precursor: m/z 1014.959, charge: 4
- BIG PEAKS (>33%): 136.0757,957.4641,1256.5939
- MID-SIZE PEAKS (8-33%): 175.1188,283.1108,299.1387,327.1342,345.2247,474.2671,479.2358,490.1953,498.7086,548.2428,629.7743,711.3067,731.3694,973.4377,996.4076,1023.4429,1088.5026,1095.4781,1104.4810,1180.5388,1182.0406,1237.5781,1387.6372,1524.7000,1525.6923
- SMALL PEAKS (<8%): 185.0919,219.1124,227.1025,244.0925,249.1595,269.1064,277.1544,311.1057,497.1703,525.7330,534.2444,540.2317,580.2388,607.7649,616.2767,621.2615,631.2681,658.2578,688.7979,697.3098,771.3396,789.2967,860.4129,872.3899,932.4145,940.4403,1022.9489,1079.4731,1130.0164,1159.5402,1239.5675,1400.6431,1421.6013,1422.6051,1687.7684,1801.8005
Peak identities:
ion	m/z
y1+ +R	175.1188
y3+ +GI	345.2247
y4+ +E	474.2671
y7+ +GAE	731.3694
y8+ +E	860.4129
y9+ +P	957.4641
y9++	479.2358
y10+ +M	1088.5026
y11+ +A	1159.5402
y12+ +P	1256.5939
y13+ +M	1387.6372
y14+ +H	1524.7000
y15+ +Y	1687.7684
y16+ +N	1801.8005
y18++ +NE	1022.9489
y20++ +TL	1130.0164
y21++ +T	1180.5388
b2+ +M(ox)Y	311.1057
b4+ +GE	497.1703
b8+	996.4076
b8++	498.7086
b9+ +V	1095.4781
b9++	548.2428
b10++ +Y	629.7743
b11+ +Y	1421.6013
b11++	711.3067
y9-NH3+	940.4403
y12-NH3+	1239.5675
b8-CH4SO+	932.4145
b8-NH3++	490.1953
b10-NH3++	621.2615
a2+	283.1108
internal PE	227.1025
internal EN	244.0925
internal YI-CO	249.1595
internal HM	269.1064
internal YI	277.1544
internal YY-CO	299.1387
internal YY	327.1342
immonium Y	136.0757
y18++ M+1	1023.4429
b11+ M+1	1422.6051
y14+ M+1	1525.6923
First choice: M(ox)YGEKQENVYYYITTLNENYHMPAMPEGAEEGIR 0.99
Elemental formula: C178H262N44O59S3; Backbone bonds with an ion: 22 of 33; From protein: Pyruvate dehydrogenase E1 component (aceE, P0AFG9); Protein's organism: Escherichia coli; Neutral mass: 4055.807 Da

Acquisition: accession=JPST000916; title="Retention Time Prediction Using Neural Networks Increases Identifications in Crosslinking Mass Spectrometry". Sample organism: Escherichia coli. Sample details: material: Fanconi anaemia monoubiquitin ligase complex; extract: SCX fractionation; fraction: SCX 16. Peptides were generated by digestion with trypsin. Mass spectrometer: Q Exactive.